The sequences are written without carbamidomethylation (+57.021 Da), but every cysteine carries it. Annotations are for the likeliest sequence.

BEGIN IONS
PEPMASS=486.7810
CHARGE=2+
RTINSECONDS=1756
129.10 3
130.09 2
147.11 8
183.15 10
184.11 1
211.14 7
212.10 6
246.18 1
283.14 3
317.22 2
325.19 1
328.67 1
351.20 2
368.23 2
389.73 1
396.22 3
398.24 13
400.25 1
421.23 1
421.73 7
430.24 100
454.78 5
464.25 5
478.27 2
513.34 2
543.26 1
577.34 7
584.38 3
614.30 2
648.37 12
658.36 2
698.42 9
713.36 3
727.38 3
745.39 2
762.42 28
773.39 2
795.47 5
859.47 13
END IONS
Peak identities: 147.11 = y1 +K, 246.18 = y2 +V, 317.22 = y3 +A, 464.25 = y4 +M[Oxidation], 577.34 = y5 +I, 648.37 = y6 +A, 762.42 = y7 +N, 859.47 = y8 +P, 430.24 = y8++, 211.14 = b2 +LP, 325.19 = b3 +N, 396.22 = b4 +A, 727.38 = b7 +IM[Oxidation]A, 129.10 = y1-H2O, 130.09 = y1-NH3, 400.25 = y4-CH4SO, 513.34 = y5-CH4SO, 584.38 = y6-CH4SO, 698.42 = y7-CH4SO, 745.39 = y7-NH3, 795.47 = y8-CH4SO, 398.24 = y8-CH4SO++, 421.73 = y8-NH3++, 183.15 = a2, 368.23 = a4, 454.78 = parent-CH4SO++, 478.27 = parent-NH3++, 184.11 = PN-CO internal, 212.10 = PN internal, 283.14 = PNA internal, 543.26 = PNAIM[Oxidation] internal, 614.30 = PNAIM[Oxidation]A internal
Candidates, best first: {"LPNAIM[Oxidation]AVK": "firm"}
Formula: C43H77N11O12S
Theoretical neutral mass: 971.5474 Da
Precursor error: +0.1 ppm
Order not shown by the fragments: none

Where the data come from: The analysed material came from Arabidopsis thaliana. Sample conditions: material: seedlings, MIK2-HA gel band; genotype: 35S::MIK2-HA overexpression; time: 2 weeks; medium: 1/2 MS plates; extract: anti-HA immunoprecipitation, in-gel trypsin digest. Protease used: trypsin. The instrument in this experiment was Orbitrap Fusion Lumos; ions were fragmented by HCD.